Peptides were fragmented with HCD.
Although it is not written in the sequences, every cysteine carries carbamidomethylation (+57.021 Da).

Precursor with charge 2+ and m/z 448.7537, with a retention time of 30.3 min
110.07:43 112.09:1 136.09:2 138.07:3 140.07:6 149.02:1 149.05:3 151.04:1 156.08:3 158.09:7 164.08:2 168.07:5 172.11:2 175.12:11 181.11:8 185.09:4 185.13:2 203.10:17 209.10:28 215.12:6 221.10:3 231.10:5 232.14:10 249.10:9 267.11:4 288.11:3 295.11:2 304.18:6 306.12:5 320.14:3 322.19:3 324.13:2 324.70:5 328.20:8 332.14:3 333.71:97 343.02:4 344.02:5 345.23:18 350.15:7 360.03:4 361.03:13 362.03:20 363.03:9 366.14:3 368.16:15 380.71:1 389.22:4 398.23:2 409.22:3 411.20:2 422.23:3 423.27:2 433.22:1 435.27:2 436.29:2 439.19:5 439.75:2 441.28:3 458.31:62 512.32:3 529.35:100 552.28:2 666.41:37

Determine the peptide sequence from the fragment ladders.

A neutral mass of 895.493 Da follows from the precursor at m/z 448.7537 with charge 2+.

For the y series, read from the C-terminus and start from water plus a proton (19.018):
y1 175.12: +156.10 = R
y2 232.14: +57.02 = G
y3 345.23: +113.09 = L/I
y4 458.31: +113.08 = L/I
y5 529.35: +71.04 = A
y6 666.41: +137.06 = H
The last y ion falls 230.09 short of MH+, which corresponds to a mass that would fit E + T, or M + V

Starting from a proton (1.007), the b series reads from the N-terminus:
b2 231.10: +230.09 = a mass that would fit E + T, or M + V
b3 368.16: +137.06 = H
b4 439.19: +71.03 = A
b5 552.28: +113.09 = L/I
Mass difference, last b ion to MH+ minus H2O: 326.21 = an open gap

These steps get as far as (230.09 Da)HALLGR, leaving the gaps open. L is written for L/I.

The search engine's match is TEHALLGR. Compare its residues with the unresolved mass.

230.09 Da is TE, whose residues add up to 230.090.
Peptide mass: 895.488 Da (calculated).

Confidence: 99%
Labelled peaks: 175.12 is y1; 232.14 is y2; 345.23 is y3; 458.31 is y4; 529.35 is y5; 666.41 is y6; 333.71 is y6(2+); 398.23 is y7(2+); 231.10 is b2; 368.16 is b3; 439.19 is b4; 552.28 is b5; 158.09 is y1-NH3; 215.12 is y2-NH3; 328.20 is y3-NH3; 441.28 is y4-NH3; 512.32 is y5-NH3; 389.22 is y7-H2O(2+); 350.15 is b3-H2O; 203.10 is a2; 411.20 is a4; 439.75 is p-H2O(2+); 181.11 is internal-HA-CO; 185.13 is internal-AL; 209.10 is internal-HA; 249.10 is internal-EH-H2O; 267.11 is internal-EH; 322.19 is internal-HAL; 435.27 is internal-HALL; 110.07 is Imm-H; 112.09 is Imm-R-NH3